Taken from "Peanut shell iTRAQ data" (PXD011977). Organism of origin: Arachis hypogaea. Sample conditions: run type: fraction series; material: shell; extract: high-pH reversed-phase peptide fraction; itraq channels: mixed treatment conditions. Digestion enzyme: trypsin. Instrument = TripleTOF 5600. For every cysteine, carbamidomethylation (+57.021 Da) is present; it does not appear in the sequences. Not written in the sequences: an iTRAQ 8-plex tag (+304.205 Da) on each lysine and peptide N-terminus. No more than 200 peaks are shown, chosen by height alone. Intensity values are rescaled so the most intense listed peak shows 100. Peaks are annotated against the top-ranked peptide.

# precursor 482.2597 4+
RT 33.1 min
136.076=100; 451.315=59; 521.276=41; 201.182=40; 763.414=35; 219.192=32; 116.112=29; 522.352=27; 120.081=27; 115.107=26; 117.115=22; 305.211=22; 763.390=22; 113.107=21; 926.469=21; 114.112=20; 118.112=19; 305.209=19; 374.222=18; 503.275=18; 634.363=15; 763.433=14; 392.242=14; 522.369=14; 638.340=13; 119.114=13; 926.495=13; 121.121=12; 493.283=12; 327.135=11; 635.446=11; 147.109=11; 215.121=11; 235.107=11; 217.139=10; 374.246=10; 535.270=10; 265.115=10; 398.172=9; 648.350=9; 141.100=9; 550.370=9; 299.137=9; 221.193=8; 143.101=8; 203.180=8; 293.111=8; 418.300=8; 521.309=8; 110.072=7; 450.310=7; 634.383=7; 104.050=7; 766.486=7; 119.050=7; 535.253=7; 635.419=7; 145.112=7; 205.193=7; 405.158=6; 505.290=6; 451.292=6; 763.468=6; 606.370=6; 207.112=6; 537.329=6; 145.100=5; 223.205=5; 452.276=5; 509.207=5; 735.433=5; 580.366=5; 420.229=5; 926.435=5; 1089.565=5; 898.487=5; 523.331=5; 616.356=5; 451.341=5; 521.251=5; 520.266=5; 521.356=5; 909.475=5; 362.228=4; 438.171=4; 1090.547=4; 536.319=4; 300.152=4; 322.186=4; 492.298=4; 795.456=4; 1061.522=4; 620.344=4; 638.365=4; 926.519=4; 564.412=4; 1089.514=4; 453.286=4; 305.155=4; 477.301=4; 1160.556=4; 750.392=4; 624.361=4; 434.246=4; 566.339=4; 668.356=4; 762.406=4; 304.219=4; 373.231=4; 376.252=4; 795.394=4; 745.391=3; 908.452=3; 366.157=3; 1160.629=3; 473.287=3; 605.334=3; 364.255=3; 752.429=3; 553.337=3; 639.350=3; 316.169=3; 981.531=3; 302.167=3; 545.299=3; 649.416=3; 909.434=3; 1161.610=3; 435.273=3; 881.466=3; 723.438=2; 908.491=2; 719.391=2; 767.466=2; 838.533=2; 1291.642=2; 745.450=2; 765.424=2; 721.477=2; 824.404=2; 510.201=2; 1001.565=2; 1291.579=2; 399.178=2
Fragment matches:
451.315 → y1+ +K
522.352 → y2+ +A
635.446 → y3+ +L
766.486 → y4+ +M
392.242 → b1+ +S
521.276 → b2+ +E
634.363 → b3+ +I
763.414 → b4+ +E
926.469 → b5+ +Y
1089.514 → b6+ +Y
1160.556 → b7+ +A
638.340 → y8-NH3++
503.275 → b2-H2O+
616.356 → b3-H2O+
745.391 → b4-H2O+
908.452 → b5-H2O+
493.283 → a2+
606.370 → a3+
316.169 → internal-AML
398.172 → internal-YYA
104.050 → imm M
136.076 → imm Y
305.211 → whole tag
113.107 → reporter ion
114.112 → reporter ion
115.107 → reporter ion
116.112 → reporter ion
117.115 → reporter ion
118.112 → reporter ion
119.114 → reporter ion
121.121 → reporter ion
399.178 → internal-YYA M+1
Candidate peptides:
1. SEIEYYAMLAK - firm
Chemical formula: C74[13C]14H140N18[15N]2O25S; Bond coverage: 10 of 10; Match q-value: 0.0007